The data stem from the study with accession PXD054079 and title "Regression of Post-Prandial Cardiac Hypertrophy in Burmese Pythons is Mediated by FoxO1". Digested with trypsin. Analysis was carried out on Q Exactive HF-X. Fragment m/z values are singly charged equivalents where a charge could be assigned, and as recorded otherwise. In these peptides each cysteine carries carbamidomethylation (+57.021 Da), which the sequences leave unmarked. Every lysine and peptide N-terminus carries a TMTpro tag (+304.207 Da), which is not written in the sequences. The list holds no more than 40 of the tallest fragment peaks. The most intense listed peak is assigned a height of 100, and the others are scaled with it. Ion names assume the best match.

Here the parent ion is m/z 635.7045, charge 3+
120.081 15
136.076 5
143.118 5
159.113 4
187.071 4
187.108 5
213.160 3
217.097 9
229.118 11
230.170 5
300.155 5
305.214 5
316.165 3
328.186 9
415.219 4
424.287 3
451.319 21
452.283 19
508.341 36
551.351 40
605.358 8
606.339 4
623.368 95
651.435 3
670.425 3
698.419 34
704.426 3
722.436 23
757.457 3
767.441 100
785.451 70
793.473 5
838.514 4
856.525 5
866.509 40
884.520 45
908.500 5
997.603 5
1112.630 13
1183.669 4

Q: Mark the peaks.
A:
imm F: 120.081
internal SV-CO: 159.113
internal DA: 187.071
internal SV: 187.108
internal VL: 213.160
internal LD: 229.118
internal LDA: 300.155
tag ion: 305.214
internal VLD: 328.186
internal SVLD: 415.219
a1: 424.287
y1: 451.319
b1: 452.283
y2: 508.341
b2: 551.351
y3-H2O: 605.358
y3-NH3: 606.339
y3: 623.368
a3: 670.425
b3: 698.419
y4-H2O: 704.426
y4: 722.436
a4: 757.457
b4-H2O: 767.441
b4: 785.451
y5: 793.473
a5: 856.525
b5-H2O: 866.509
b5: 884.520
y6: 908.500
b6: 997.603
b7: 1112.630
b8: 1183.669

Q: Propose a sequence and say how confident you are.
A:
* FVFSVLDAVN(deam)GK: 0.99

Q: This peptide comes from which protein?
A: Malate dehydrogenase (MDH2, A0A9F2WB68), residues 258 to 269.

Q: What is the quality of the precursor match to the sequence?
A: The m/z should be 635.7041 in theory, so the error is +0.6 ppm.